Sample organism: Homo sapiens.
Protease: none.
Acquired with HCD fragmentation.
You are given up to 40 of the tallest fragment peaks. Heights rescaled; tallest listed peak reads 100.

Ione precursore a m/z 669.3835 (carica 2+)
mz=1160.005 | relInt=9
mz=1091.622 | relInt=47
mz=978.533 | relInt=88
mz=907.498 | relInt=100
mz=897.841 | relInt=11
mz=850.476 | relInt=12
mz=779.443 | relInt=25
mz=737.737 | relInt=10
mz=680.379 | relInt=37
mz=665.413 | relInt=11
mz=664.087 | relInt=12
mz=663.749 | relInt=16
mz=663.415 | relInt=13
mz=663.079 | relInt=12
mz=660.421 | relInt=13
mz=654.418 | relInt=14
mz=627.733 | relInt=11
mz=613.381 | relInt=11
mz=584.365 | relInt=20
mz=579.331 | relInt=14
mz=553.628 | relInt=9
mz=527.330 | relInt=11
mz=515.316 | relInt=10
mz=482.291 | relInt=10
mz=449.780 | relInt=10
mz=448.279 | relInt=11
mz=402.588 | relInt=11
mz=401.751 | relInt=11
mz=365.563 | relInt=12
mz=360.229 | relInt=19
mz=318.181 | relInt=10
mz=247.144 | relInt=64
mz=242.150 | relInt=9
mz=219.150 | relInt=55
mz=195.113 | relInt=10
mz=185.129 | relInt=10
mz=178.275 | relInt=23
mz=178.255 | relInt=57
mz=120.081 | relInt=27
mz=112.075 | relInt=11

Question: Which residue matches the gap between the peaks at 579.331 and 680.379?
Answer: Gap of 101.048 observed, consistent with residue mass 101.048 for threonine (T).

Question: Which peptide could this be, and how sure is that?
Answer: FVIAGAVTGSLFR (99%)

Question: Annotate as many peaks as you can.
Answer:
120.081  imm(F)
185.129  int. IA
219.150  a(2)
242.150  int. IAG
247.144  b(2)
360.229  b(3)
579.331  y(5)
680.379  y(6)
779.443  y(7)
850.476  y(8)
907.498  y(9)
978.533  y(10)
1091.622  y(11)

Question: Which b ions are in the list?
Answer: b2 and b3.